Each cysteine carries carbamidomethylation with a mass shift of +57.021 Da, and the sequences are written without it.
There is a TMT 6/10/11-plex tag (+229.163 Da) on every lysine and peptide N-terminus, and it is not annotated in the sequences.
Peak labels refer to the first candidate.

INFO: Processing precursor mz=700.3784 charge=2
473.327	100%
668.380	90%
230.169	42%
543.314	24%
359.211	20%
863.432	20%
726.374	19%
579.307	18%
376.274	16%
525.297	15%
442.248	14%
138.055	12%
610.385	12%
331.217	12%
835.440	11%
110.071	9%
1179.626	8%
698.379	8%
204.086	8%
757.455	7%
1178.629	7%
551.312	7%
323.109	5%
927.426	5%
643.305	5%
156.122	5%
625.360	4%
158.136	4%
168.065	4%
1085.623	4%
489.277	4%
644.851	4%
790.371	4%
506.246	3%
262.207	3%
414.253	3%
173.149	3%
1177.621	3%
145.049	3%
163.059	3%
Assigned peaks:
  110.071 imm. H
  230.169 whole tag
  331.217 a1
  359.211 b1
  376.274 y1
  442.248 b2-CH4SO
  473.327 y2
  506.246 b2
  579.307 b3-CH4SO
  610.385 y3
  643.305 b3
  668.380 precursor-CH4SO++
  726.374 b4-CH4SO
  757.455 y4
  790.371 b4
  863.432 b5-CH4SO
  927.426 b5
Candidate sequences:
1. EM(ox)HFHPK	confident, 99%
Modifications: oxidation on M2
Formula: C58[13C]8H100N14[15N]2O15S
Matched intensity: 72%
Backbone bonds with an ion: 6 of 6
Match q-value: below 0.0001

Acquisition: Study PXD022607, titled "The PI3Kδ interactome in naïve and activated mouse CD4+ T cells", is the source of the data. The sample was prepared from Mus musculus. Digestion protease: trypsin. Fragmentation was carried out by HCD, with Q Exactive Plus as the instrument.